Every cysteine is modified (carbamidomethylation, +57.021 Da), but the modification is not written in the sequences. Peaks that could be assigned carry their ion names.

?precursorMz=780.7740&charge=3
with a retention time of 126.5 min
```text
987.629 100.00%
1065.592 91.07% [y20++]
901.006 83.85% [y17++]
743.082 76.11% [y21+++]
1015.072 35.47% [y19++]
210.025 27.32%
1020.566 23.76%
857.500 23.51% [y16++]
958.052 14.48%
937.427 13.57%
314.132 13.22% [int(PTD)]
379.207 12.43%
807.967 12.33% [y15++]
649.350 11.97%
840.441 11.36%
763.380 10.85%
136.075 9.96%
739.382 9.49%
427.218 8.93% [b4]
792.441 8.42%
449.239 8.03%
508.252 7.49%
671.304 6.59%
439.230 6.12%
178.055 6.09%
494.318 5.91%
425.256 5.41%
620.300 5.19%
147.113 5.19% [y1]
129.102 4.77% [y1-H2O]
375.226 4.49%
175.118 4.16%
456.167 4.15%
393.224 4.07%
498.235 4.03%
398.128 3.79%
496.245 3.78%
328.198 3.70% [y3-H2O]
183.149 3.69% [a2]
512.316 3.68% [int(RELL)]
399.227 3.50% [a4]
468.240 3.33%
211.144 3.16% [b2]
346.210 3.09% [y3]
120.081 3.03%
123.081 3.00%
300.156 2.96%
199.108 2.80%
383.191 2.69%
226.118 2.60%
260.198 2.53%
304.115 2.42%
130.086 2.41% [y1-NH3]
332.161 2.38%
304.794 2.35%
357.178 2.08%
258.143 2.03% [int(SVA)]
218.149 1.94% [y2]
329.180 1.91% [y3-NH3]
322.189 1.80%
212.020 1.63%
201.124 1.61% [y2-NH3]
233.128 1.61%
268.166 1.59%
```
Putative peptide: LPTDLSVAKARELLSASLEQAK (very likely, 90%)
Mods: none
Bond coverage: 10 of 21
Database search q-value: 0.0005
Protein: Uncharacterized protein (CHLRE_09g405500v5, A0A2K3DF70)
Protein positions: 128-149
Neutral mass: 2339.300 Da
Stretches of unproven order: A8-E19

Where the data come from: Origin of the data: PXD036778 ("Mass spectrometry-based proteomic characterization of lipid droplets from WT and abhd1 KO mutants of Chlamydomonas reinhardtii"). The material is from Chlamydomonas reinhardtii. Conditions of this sample: material: isolated lipid droplets; treatment: nitrogen starvation; genotype: wild type. Cleavage enzyme: trypsin. MS/MS acquired on Q Exactive HF.